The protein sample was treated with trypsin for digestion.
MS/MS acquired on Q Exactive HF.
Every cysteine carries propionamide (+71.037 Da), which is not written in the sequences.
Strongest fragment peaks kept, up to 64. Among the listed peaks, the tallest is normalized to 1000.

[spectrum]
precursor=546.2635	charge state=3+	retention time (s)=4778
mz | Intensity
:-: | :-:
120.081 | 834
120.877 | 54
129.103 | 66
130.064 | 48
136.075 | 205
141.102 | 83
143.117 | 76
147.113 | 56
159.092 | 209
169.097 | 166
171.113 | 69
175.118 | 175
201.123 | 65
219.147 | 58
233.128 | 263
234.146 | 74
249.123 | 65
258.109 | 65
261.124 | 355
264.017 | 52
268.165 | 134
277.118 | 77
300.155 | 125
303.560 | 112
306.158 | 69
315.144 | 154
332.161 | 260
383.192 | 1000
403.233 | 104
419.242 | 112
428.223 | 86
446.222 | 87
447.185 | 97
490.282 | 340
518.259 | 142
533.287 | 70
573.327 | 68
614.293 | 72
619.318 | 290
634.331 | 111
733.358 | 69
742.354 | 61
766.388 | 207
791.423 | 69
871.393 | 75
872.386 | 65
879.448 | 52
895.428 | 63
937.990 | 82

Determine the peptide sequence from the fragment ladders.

The neutral mass is 1635.769 Da for the 3+ precursor at m/z 546.2635.

y series, read from the C-terminus, beginning at water plus a proton (19.018):
y1 175.118: +156.100 = R
y2 306.158: +131.040 = M
y3 419.242: +113.084 = L/I
y4 490.282: +71.040 = A
y5 619.318: +129.036 = E
y6 766.388: +147.070 = F
y7 895.428: +129.040 = E
Beyond the last y ion, up to the whole peptide (MH+): 741.35 = residues not identified by this step

The b series is read from the N-terminus and starts from a proton (1.007):
b2 315.144: +314.137 = a gap consistent with Q + W
b3 428.223: +113.079 = L/I
b ion 614.293: +186.070 = a gap consistent with W, or A + D, or E + G
b ion 742.354: +128.061 = Q
b ion 871.393: +129.039 = E

Together the steps give <gap 314.137>L<gap 186.070>QEFEALMR, with each open stretch written as its mass. Mass does not tell L from I, so L stands for either.

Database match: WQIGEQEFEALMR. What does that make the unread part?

WQ weighs 314.138, for the gap of 314.137.
GE weighs 186.064, for the gap of 186.070.
Total: 1635.772 Da calculated, 1635.769 Da from the precursor.

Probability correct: 99%
Peak labels: immonium F (120.081), y4 (490.282), y5 (619.318), immonium W (159.092), y6 (766.388), y1 (175.118), b2 (315.144), int. IGE (300.155), y3 (419.242), b3 (428.223), b7 (871.393), b5 (614.293), y2 (306.158), y7 (895.428), b6 (742.354)